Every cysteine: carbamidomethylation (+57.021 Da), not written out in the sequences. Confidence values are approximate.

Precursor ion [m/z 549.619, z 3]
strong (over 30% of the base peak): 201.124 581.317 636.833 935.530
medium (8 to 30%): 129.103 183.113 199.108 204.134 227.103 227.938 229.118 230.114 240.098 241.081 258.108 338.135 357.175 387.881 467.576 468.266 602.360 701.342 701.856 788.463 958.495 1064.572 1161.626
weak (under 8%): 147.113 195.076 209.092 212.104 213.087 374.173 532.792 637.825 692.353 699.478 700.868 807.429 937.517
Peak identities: 147.113 is y1; 204.134 is y2; 602.360 is y5; 788.463 is y7; 935.530 is y8; 468.266 is y8^2+; 1064.572 is y9; 532.792 is y9^2+; 1161.626 is y10; 581.317 is y10^2+; 229.118 is b2; 357.175 is b3; 129.103 is y1-H2O; 636.833 is y11-H2O^2+; 700.868 is y12-H2O^2+; 201.124 is a2; 199.108 is internal-EP-CO; 209.092 is internal-EP-H2O; 227.103 is internal-EP; 230.114 is internal-QE-CO; 240.098 is internal-QE-H2O; 258.108 is internal-QE; 374.173 is internal-PEF
Best match: DLQEPEFSVRIEGK - 99%
Monoisotopic mass: 1645.8312 Da
Matched intensity: 78%
Backbone bonds with an ion: 9 of 13
Source protein: Histamine N-methyltransferase (Hnmt, A0AAX6RA49)
Residues: 277-290
Precursor neutral mass: 1645.835 Da
Residues whose order the peaks leave open: D1-L2, S8-V9, R10-E12

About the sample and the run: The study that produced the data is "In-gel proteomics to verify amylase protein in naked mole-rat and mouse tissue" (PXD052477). Species listed for the study: Mus musculus and Heterocephalus glaber. Recorded for this sample: extract: in-gel tryptic digest. Peptides were generated by digestion with trypsin. Acquisition: HCD on Orbitrap Exploris 480.